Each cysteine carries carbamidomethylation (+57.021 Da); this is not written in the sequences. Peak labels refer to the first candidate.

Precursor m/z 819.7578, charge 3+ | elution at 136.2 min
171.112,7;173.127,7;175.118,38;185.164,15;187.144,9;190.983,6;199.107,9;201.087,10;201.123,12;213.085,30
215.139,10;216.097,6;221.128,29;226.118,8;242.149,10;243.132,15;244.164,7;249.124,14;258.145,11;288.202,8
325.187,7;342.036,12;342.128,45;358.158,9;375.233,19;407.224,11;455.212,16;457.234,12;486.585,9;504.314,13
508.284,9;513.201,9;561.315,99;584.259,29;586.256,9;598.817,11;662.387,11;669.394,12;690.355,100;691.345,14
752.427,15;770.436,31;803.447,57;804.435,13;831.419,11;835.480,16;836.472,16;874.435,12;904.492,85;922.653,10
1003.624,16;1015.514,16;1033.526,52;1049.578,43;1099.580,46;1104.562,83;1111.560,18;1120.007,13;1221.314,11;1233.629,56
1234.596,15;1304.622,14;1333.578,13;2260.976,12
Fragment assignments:
mz,ion
175.118,y1
288.202,y2
375.233,y3
561.315,y4
690.355,y5
803.447,y6
904.492,y7
1033.526,y8
1104.562,y9
1233.629,y10
1015.514,y17^2
669.394,b6
770.436,b7
1111.560,b10
752.427,b7-18
185.164,a2
171.112,int(TP-28)
173.127,int(SI-28)
187.144,int(LT-28)
199.107,int(TP)
201.087,int(EA)
201.123,int(SI)
213.085,int(PD)
215.139,int(LT)
216.097,int(SQ)
242.149,int(QL)
243.132,int(EL)
342.128,int(PDE)
358.158,int(DEL)
455.212,int(PDEL)
584.259,int(PDELE)
Sequence: LVSQQLTPDELEAETLEWSIR
Probability: 99%
Calculated monoisotopic mass: 2456.2435 Da
Cleavages seen: 14 of 20
Precursor neutral mass: 2456.252 Da
Residues the ladder does not order: L1-Q4, Q5-L6, P8-E10

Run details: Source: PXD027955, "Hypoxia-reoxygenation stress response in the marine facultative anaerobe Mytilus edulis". The sample was taken from Mytilus edulis. Sample conditions: material: digestive gland mitochondria; extract: phosphoprotein enrichment; treatment: normoxic control. Digestion enzyme: trypsin. Data were collected on Q Exactive.